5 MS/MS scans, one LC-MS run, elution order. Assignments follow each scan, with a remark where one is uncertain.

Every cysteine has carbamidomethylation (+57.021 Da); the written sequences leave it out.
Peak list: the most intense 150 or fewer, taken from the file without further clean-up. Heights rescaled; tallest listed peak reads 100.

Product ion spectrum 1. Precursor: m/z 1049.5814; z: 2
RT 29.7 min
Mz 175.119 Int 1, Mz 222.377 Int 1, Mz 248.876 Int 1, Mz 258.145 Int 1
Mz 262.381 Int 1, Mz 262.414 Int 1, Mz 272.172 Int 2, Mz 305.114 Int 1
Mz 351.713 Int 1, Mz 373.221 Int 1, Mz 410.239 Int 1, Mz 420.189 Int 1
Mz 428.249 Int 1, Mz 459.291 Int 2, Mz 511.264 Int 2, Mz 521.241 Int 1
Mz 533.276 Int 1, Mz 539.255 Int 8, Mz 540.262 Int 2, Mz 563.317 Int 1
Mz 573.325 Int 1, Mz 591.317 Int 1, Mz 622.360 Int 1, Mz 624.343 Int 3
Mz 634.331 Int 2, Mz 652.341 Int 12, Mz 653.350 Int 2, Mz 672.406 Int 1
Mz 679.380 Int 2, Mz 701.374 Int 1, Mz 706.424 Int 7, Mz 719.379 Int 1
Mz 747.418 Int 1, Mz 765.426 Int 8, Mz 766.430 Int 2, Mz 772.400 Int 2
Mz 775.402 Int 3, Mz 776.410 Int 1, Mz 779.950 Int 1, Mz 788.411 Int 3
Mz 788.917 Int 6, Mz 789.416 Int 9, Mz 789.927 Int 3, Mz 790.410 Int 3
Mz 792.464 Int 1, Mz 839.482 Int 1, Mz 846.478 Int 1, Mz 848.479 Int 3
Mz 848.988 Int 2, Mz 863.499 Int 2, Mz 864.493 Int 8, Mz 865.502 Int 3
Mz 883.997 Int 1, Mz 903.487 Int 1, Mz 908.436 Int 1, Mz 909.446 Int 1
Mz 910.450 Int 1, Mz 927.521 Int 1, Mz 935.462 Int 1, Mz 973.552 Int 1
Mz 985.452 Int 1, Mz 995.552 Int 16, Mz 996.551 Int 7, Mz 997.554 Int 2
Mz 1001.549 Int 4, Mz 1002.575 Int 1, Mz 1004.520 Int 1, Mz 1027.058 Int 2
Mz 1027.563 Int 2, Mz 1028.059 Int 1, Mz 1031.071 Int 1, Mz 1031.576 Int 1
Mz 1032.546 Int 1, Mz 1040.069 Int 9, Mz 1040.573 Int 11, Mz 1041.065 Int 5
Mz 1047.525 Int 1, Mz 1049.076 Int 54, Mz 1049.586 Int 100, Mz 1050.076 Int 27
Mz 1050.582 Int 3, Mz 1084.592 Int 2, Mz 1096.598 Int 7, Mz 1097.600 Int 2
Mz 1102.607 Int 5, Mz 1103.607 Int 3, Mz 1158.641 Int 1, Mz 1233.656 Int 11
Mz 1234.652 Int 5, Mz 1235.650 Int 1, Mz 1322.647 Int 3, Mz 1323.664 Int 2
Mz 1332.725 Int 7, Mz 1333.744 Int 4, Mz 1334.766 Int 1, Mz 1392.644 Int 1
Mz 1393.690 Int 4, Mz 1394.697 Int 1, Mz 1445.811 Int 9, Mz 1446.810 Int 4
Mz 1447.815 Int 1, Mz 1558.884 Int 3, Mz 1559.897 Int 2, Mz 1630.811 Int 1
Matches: {"ATASAHIIVHTPPEVTVTPR with an M+1 precursor": "secure"}
Backbone bonds with an ion: 13 of 19
Precursor neutral mass: 2097.148 Da (M+1 peak)
Identified fragments: 1049.586 precursor^2+ isotope, 1049.076 precursor^2+, 995.552 y9, 652.341 b7, 1040.573 precursor-H2O^2+ isotope, 1233.656 y11, 1040.069 precursor-H2O^2+, 1445.811 y13, 539.255 b6, 765.426 b8, 864.493 b9, 1096.598 y10, 1332.725 y12, 996.551 y9 isotope, 1102.607 b11, 1234.652 y11 isotope, 1446.810 y13 isotope, 1001.549 b10, 1103.607 b11 isotope, 1558.884 y14, 848.479 y15^2+, 865.502 b9 isotope, 624.343 a7, 766.430 b8 isotope, 1097.600 y10 isotope, 653.350 b7 isotope, 511.264 a6, 848.988 y15^2+ isotope, 1084.592 b11-H2O, 272.172 y2, 1559.897 y14 isotope, 634.331 b7-H2O, 540.262 b6 isotope, 997.554 y9 2nd isotope, 672.406 y6, 1447.815 y13 2nd isotope, 779.950 y14^2+, 175.119 y1, 373.221 y3, 883.997 y16^2+, 1235.650 y11 2nd isotope, 973.552 a10, 846.478 b9-H2O, 927.521 y17^2+, 747.418 b8-H2O, 839.482 y15-H2O^2+, 521.241 b6-H2O

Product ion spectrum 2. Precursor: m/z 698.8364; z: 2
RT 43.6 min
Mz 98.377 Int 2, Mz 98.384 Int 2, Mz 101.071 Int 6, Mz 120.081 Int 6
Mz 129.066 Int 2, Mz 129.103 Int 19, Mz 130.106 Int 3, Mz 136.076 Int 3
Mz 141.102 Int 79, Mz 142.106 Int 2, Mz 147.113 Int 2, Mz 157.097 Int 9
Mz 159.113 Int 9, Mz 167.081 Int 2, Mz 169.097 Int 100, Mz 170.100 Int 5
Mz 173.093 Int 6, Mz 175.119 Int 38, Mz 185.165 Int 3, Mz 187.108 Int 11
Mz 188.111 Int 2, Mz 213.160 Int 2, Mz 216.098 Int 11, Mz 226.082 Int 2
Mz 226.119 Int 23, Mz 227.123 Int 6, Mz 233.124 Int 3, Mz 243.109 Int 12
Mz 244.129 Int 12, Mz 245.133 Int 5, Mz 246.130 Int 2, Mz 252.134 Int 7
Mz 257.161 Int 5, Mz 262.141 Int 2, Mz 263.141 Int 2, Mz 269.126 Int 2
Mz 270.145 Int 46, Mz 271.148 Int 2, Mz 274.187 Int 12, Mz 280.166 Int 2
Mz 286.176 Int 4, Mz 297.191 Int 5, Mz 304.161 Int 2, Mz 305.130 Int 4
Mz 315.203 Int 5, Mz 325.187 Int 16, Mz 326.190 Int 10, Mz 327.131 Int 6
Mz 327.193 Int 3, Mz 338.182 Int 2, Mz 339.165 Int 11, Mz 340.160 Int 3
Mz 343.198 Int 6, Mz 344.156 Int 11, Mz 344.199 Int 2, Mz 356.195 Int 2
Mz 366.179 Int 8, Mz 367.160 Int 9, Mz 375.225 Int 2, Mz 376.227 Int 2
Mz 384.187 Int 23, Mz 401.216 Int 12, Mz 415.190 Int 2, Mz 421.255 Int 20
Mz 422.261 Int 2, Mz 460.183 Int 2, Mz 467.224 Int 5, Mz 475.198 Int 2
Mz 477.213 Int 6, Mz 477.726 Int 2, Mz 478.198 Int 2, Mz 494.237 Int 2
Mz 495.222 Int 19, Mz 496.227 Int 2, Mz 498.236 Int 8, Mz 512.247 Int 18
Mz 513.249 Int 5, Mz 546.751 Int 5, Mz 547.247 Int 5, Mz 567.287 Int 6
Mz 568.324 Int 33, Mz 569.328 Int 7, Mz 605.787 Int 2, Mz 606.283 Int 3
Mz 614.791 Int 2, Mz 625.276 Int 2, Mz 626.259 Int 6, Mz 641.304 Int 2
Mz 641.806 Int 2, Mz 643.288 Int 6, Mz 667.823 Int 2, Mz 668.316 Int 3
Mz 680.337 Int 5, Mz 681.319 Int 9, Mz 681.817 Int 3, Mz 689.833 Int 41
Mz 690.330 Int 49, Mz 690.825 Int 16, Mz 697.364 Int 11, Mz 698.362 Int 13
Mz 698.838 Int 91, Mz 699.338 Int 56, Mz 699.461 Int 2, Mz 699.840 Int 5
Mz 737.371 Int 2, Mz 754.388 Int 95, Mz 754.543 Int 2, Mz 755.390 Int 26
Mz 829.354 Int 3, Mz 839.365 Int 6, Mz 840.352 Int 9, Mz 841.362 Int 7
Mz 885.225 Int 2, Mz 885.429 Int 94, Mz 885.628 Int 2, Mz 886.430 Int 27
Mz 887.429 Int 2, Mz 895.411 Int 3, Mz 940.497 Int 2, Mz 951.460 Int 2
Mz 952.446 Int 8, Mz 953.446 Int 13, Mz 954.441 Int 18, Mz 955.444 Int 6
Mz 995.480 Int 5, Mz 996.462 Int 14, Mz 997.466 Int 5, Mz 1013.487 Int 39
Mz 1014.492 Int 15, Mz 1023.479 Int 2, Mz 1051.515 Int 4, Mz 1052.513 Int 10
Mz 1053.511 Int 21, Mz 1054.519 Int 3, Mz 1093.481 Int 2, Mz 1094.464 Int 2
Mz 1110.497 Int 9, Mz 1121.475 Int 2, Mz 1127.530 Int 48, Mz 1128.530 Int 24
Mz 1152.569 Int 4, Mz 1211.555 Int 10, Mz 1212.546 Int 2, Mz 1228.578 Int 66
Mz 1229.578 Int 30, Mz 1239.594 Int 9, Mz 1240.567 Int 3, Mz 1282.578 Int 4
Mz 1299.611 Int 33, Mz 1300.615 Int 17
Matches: {"PATNQMGEFFVR": "secure"}
Backbone bonds with an ion: 10 of 11
Precursor neutral mass: 1395.658 Da
Identified fragments: 169.097 b2, 754.388 y6, 885.429 y7, 698.838 precursor^2+, 141.102 a2, 1228.578 y10, 699.338 precursor^2+ isotope, 690.330 precursor-NH3^2+, 1127.530 y9, 270.145 b3, 689.833 precursor-H2O^2+, 1013.487 y8, 175.119 y1, 568.324 y4, 1299.611 y11, 1229.578 y10 isotope, 886.430 y7 isotope, 755.390 y6 isotope, 1128.530 y9 isotope, 384.187 b4, 421.255 y3, 495.222 b5-NH3, 512.247 b5, 1300.615 y11 isotope, 1014.492 y8 isotope, 996.462 y8-NH3, 243.109 int(NQ), 274.187 y2, 344.156 int(TNQ), 216.098 int(TN), 1211.555 y10-NH3, 367.160 b4-NH3, 1110.497 y9-NH3, 366.179 b4-H2O, 498.236 y8-H2O^2+, 252.134 b3-H2O, 569.328 y4 isotope, 120.081 immonium F, 101.071 immonium Q, 626.259 b6-NH3, 643.288 b6, 173.093 int(AT), 170.100 b2 isotope, 699.840 precursor^2+ 2nd isotope, 997.466 y8-NH3 isotope, 257.161 y2-NH3, 680.337 y5-NH3, 513.249 b5 isotope, 995.480 y8-H2O, 1282.578 y11-NH3, 829.354 b8, 606.283 y10-NH3^2+, 605.787 y10-H2O^2+, 641.304 y11-H2O^2+, 641.806 y11-H2O^2+ isotope, 415.190 int(ATNQ), 614.791 y10^2+, 887.429 y7 2nd isotope, 356.195 a4, 496.227 b5-NH3 isotope, 422.261 y3 isotope, 271.148 b3 isotope, 494.237 b5-H2O, 142.106 a2 isotope, 475.198 int(TNQM), 625.276 b6-H2O

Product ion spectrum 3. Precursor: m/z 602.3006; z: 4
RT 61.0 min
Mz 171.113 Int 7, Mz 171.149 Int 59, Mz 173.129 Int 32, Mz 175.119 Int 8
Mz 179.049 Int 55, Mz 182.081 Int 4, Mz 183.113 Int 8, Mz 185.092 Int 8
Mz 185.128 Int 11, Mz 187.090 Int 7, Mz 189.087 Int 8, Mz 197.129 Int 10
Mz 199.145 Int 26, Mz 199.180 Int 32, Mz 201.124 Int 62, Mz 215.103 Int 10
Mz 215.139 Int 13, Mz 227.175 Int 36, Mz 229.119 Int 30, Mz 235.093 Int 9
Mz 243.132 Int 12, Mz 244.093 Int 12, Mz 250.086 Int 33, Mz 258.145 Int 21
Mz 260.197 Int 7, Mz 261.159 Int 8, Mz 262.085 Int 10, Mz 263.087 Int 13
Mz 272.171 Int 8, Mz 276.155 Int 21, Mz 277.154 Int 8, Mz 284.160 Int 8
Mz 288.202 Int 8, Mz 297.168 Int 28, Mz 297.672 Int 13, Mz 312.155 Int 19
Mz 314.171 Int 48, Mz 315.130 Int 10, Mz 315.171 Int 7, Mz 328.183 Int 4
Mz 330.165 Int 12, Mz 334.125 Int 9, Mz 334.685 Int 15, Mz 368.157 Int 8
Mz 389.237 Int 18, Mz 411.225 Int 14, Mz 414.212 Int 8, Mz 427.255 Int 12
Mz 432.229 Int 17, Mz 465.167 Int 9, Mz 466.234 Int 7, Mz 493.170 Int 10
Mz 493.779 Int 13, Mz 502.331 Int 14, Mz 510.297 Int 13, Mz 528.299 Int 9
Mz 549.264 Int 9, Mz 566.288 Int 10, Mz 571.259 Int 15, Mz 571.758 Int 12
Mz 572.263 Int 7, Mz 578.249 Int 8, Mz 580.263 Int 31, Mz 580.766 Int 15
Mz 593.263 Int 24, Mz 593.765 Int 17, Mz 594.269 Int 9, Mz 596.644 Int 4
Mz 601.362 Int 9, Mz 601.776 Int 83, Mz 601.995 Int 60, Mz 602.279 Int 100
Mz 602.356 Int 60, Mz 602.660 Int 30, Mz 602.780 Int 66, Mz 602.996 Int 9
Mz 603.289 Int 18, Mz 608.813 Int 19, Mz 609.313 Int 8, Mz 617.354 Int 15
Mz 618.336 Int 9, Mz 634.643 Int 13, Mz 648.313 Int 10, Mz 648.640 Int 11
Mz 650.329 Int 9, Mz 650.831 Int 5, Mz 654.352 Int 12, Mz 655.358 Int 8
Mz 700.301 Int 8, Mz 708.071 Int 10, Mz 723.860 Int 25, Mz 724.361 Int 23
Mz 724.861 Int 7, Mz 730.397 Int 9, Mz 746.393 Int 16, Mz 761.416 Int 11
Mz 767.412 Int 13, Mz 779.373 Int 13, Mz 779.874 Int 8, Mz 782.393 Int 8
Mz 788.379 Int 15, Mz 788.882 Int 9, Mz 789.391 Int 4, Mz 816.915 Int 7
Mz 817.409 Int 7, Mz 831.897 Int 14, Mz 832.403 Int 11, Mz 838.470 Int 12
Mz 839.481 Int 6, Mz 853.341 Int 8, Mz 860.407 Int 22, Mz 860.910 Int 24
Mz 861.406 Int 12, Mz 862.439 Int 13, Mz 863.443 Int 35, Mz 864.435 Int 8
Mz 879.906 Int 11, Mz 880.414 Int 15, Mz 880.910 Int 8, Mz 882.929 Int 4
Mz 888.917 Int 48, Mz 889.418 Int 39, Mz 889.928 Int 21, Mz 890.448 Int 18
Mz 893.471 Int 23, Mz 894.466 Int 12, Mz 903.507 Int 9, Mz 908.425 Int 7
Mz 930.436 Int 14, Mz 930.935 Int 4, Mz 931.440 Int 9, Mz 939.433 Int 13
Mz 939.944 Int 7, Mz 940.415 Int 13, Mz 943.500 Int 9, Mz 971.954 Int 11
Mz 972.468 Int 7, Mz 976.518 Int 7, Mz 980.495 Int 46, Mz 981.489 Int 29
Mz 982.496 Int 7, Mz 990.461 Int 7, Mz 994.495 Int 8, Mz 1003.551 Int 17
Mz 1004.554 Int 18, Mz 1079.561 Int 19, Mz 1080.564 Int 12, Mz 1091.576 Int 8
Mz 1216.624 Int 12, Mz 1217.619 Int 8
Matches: {"VVDLTTGGSETEHVSFEDLLEK with an M+1 precursor": "secure"}
Backbone bonds with an ion: 17 of 21
Precursor neutral mass: 2405.173 Da (M+1 peak)
Identified fragments: 171.149 a2, 888.917 y16^2+, 314.171 b3, 980.495 y8, 889.418 y16^2+ isotope, 199.145 b2, 723.860 y12^2+, 860.910 y15^2+ isotope, 893.471 y7, 724.361 y12^2+ isotope, 860.407 y15^2+, 258.145 y2-H2O, 276.155 y2, 608.813 y10^2+, 312.155 int(DLT-H2O), 1079.561 y9, 389.237 y3, 746.393 y6, 617.354 y5, 788.379 y13^2+, 880.414 y16-NH3^2+, 930.436 y17-H2O^2+, 831.897 y14^2+, 779.373 y13-H2O^2+, 939.433 y17^2+, 510.297 b5-H2O, 1216.624 y10, 330.165 int(DLT), 861.406 y15^2+ 2nd isotope, 427.255 b4, 894.466 y7 isotope, 1080.564 y9 isotope, 832.403 y14^2+ isotope, 879.906 y16-H2O^2+, 528.299 b5, 931.440 y17-H2O^2+ 2nd isotope, 788.882 y13^2+ isotope, 880.910 y16-NH3^2+ isotope, 368.157 int(TEH), 779.874 y13-H2O^2+ isotope, 1217.619 y10 isotope, 609.313 y10^2+ isotope, 724.861 y12^2+ 2nd isotope, 315.171 b3 isotope, 930.935 y17-H2O^2+ isotope, 789.391 y13^2+ 2nd isotope

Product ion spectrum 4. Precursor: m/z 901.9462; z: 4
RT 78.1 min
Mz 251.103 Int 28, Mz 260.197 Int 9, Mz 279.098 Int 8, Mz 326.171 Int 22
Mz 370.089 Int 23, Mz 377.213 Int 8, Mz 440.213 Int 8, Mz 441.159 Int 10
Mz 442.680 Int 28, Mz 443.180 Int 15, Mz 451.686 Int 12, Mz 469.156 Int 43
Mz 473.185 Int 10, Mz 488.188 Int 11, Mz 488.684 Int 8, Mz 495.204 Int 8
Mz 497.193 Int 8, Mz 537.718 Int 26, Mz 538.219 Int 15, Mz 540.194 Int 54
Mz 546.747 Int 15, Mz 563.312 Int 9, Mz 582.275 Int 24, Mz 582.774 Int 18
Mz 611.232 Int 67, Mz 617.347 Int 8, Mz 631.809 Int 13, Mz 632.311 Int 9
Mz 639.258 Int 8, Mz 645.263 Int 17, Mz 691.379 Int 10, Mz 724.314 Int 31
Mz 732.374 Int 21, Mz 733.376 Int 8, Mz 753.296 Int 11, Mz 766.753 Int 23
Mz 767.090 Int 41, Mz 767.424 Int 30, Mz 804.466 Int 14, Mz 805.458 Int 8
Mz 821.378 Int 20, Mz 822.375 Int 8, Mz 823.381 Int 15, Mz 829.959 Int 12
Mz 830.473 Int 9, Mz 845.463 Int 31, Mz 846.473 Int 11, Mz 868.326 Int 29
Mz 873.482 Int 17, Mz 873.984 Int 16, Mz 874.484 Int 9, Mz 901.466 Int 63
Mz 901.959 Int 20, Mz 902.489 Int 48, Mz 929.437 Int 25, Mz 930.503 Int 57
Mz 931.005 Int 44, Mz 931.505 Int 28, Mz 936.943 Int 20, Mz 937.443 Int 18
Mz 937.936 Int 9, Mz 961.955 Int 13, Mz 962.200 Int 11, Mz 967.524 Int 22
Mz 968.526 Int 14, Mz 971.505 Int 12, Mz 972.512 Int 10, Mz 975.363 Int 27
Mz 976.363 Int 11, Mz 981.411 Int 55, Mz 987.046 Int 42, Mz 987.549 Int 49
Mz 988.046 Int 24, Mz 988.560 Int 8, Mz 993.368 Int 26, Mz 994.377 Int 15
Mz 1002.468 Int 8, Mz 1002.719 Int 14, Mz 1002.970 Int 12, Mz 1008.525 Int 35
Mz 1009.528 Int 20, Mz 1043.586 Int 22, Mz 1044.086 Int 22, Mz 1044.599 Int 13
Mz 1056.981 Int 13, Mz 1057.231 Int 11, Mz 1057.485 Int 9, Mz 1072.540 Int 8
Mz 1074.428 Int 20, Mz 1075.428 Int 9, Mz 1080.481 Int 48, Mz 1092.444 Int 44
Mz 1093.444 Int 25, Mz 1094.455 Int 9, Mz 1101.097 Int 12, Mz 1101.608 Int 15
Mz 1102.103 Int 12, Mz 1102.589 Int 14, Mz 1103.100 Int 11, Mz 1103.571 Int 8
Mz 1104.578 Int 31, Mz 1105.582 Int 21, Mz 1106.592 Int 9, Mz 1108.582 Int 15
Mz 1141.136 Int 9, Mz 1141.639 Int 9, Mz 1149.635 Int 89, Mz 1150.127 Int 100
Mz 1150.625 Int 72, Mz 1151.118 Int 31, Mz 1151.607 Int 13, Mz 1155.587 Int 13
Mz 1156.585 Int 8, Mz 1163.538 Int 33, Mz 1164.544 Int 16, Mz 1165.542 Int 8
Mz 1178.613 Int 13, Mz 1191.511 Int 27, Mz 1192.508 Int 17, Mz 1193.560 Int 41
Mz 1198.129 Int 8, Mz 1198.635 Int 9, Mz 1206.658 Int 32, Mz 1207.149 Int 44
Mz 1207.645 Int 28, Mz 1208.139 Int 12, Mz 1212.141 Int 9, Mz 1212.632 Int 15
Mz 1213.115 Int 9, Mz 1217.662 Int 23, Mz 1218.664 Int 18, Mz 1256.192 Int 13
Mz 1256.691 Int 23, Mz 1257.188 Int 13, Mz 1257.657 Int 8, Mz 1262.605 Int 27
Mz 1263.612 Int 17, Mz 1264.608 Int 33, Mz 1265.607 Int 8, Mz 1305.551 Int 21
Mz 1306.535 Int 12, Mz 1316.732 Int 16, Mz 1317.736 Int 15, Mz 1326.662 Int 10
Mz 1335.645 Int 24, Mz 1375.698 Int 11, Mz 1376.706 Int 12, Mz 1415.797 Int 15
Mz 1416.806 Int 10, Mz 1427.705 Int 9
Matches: {"GHDYTASCTVVNPDIINSSGVVVLHYLQSVTTR with an M+2 precursor": "favoured", "GHDYTASCTVVN[Deamidated]PDIINSSGVVVLHYLQSVTTR with an M+1 precursor": "outside chance"}
The 1 Da shift has two readings: isotope or deamidation.
Precursor neutral mass: 3603.756 Da (M+2 peak)
Identified fragments for the first candidate: 1150.127 y21^2+ isotope, 1149.635 y21^2+, 1150.625 y21^2+ 2nd isotope, 930.503 y17^2+, 987.549 y18^2+ isotope, 931.005 y17^2+ isotope, 1092.444 b10, 987.046 y18^2+, 1193.560 b23^2+, 767.090 y21^3+ isotope, 1206.658 y22^2+, 1104.578 y9, 1151.118 y21^2+ 3rd isotope, 767.424 y21^3+ 2nd isotope, 931.505 y17^2+ 2nd isotope, 975.363 b9-H2O, 1191.511 b11, 993.368 b9, 537.718 b10-H2O^2+, 929.437 b17^2+, 1093.444 b10 isotope, 988.046 y18^2+ 2nd isotope, 766.753 y21^3+, 1217.662 y10, 1256.691 y23^2+ isotope, 1043.586 y19^2+, 326.171 int(PDI), 967.524 y8, 1044.086 y19^2+ isotope, 1305.551 b12, 1105.582 y9 isotope, 1074.428 b10-H2O, 1218.664 y10 isotope, 645.263 b6, 873.482 y16^2+, 1192.508 b11 isotope, 873.984 y16^2+ isotope, 1316.732 y11, 538.219 b10-H2O^2+ isotope, 1101.608 y20^2+ isotope, 994.377 b9 isotope, 1317.736 y11 isotope, 1415.797 y12, 804.466 y7, 968.526 y8 isotope, 1257.188 y23^2+ 2nd isotope, 1256.192 y23^2+, 829.959 y15^2+, 1101.097 y20^2+, 1102.103 y20^2+ 2nd isotope, 976.363 b9-H2O isotope, 488.188 b9-H2O^2+, 473.185 b4, 1416.806 y12 isotope, 691.379 y6, 1094.455 b10 2nd isotope, 1106.592 y9 2nd isotope, 1075.428 b10-H2O isotope, 874.484 y16^2+ 2nd isotope, 1198.635 y22-NH3^2+ isotope, 563.312 y5, 497.193 b9^2+, 377.213 y3, 440.213 int(NPDI), 1198.129 y22-NH3^2+

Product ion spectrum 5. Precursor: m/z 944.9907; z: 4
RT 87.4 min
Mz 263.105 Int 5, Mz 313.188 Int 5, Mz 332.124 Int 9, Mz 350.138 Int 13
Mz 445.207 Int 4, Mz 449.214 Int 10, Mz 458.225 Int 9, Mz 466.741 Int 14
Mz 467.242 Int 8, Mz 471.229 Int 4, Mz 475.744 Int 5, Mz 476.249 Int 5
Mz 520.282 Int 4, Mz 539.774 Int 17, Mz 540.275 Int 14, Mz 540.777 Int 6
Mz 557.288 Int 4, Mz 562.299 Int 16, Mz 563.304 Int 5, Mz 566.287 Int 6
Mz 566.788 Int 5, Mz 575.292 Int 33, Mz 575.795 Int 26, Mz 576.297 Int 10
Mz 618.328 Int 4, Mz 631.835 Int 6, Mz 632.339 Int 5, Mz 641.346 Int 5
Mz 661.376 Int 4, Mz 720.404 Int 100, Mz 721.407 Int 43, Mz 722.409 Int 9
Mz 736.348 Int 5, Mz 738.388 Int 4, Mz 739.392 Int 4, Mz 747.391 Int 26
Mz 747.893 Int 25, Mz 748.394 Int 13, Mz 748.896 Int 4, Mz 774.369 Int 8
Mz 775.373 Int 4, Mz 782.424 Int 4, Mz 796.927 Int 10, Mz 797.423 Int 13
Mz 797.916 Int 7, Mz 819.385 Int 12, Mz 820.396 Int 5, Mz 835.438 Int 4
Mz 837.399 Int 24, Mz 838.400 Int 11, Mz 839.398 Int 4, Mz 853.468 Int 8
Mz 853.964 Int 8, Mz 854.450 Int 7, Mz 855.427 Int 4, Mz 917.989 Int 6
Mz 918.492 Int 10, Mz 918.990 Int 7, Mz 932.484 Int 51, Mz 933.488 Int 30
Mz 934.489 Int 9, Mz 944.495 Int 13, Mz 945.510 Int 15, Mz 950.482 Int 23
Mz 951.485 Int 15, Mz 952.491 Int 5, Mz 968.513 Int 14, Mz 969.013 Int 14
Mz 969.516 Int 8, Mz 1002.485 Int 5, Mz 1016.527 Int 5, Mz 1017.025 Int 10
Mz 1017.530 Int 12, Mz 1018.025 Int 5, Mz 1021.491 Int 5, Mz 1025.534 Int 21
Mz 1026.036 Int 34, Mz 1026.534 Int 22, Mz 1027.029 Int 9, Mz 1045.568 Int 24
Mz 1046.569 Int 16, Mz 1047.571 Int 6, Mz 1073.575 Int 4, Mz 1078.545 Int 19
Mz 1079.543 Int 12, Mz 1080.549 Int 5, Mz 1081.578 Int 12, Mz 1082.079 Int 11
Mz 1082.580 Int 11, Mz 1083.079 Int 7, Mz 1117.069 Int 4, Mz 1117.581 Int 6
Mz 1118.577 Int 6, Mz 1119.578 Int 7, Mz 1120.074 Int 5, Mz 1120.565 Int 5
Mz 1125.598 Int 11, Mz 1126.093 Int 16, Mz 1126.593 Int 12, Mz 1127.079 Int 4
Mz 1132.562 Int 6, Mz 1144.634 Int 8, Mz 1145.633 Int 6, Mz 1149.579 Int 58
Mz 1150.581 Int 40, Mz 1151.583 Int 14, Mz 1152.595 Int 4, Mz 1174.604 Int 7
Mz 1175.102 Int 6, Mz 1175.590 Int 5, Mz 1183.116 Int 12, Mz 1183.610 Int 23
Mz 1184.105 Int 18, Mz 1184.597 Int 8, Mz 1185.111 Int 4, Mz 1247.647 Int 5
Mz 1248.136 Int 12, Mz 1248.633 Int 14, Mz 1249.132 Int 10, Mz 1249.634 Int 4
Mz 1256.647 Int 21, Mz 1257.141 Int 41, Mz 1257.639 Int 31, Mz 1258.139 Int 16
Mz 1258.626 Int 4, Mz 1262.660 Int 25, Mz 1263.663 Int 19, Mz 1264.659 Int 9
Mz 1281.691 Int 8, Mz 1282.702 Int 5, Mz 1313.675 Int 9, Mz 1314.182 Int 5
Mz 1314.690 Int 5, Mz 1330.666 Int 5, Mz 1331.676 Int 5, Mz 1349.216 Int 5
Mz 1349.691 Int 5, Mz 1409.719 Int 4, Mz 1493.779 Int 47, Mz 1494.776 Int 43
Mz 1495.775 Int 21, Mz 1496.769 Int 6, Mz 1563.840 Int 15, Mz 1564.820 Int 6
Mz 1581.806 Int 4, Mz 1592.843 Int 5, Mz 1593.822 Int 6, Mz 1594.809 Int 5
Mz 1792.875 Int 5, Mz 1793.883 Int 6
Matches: {"KLYDDTTLQAIFDSLNTELVPDHVLPDPSITFR with an M+3 precursor": "secure"}
Backbone bonds with an ion: 21 of 32
Precursor neutral mass: 3775.934 Da (M+3 peak)
Identified fragments: 720.404 y6, 1149.579 b10, 932.484 y8, 1493.779 y13, 721.407 y6 isotope, 1494.776 y13 isotope, 1257.141 y22^2+ isotope, 1150.581 b10 isotope, 1026.036 y18^2+ isotope, 575.292 b10^2+, 1257.639 y22^2+ 2nd isotope, 933.488 y8 isotope, 747.391 y13^2+, 575.795 b10^2+ isotope, 747.893 y13^2+ isotope, 1262.660 b11, 1045.568 y9, 837.399 b7, 950.482 b8, 1183.610 y21^2+ isotope, 1026.534 y18^2+ 2nd isotope, 1256.647 y22^2+, 1495.775 y13 2nd isotope, 1025.534 y18^2+, 1078.545 b9, 1263.663 b11 isotope, 1184.105 y21^2+ 2nd isotope, 539.774 b9^2+, 1046.569 y9 isotope, 1258.139 y22^2+ 3rd isotope, 562.299 int(PDHVL), 1126.093 y20^2+ isotope, 951.485 b8 isotope, 969.013 y17^2+ isotope, 968.513 y17^2+, 466.741 y8^2+, 540.275 b9^2+ isotope, 1151.583 b10 2nd isotope, 1248.633 y22-NH3^2+ isotope, 797.423 y14^2+ isotope, 748.394 y13^2+ 2nd isotope, 819.385 b7-H2O, 1183.116 y21^2+, 1126.593 y20^2+ 2nd isotope, 1248.136 y22-NH3^2+, 1079.543 b9 isotope, 1017.530 y18-NH3^2+ isotope, 838.400 b7 isotope, 1125.598 y20^2+, 576.297 b10^2+ 2nd isotope, 796.927 y14^2+, 449.214 int(VPDH), 918.492 y16^2+ isotope, 1017.025 y18-NH3^2+, 1249.132 y22-NH3^2+ 2nd isotope, 722.409 y6 2nd isotope, 1264.659 b11 2nd isotope, 458.225 int(LNTE), 1027.029 y18^2+ 3rd isotope, 934.489 y8 2nd isotope, 853.964 y15^2+ isotope, 853.468 y15^2+, 969.516 y17^2+ 2nd isotope, 1144.634 y10, 467.242 y8^2+ isotope, 1184.597 y21^2+ 3rd isotope, 1281.691 y11, 1174.604 y21-NH3^2+, 918.990 y16^2+ 2nd isotope, 1145.633 y10 isotope, 1175.102 y21-NH3^2+ isotope, 1047.571 y9 2nd isotope, 917.989 y16^2+, 566.287 b10-H2O^2+, 540.777 b9^2+ 2nd isotope, 1496.769 y13 3rd isotope, 631.835 b11^2+, 1132.562 b10-NH3, 1018.025 y18-NH3^2+ 2nd isotope, 1080.549 b9 2nd isotope, 641.346 y11^2+, 475.744 b8^2+, 563.304 int(PDHVL) isotope, 632.339 b11^2+ isotope, 313.188 int(LQA), 736.348 b6, 1016.527 y18-H2O^2+, 1592.843 y14, 1282.702 y11 isotope, 952.491 b8 2nd isotope, 566.788 b10-H2O^2+ isotope, 476.249 b8^2+ isotope, 263.105 int(FD), 1247.647 y22-H2O^2+, 820.396 b7-H2O isotope, 1249.634 y22-NH3^2+ 3rd isotope, 520.282 b4, 748.896 y13^2+ 3rd isotope, 1073.575 y19-NH3^2+, 1152.595 b10 3rd isotope, 835.438 y7, 1409.719 b12, 738.388 y13-H2O^2+, 839.398 b7 2nd isotope

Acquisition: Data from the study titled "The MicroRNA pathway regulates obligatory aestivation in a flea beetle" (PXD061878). Biological source: Psylliodes chrysocephalus. Sample conditions: material: whole body, adult females (pool of 4). Enzyme: trypsin. Recorded with HCD fragmentation (instrument: Q Exactive).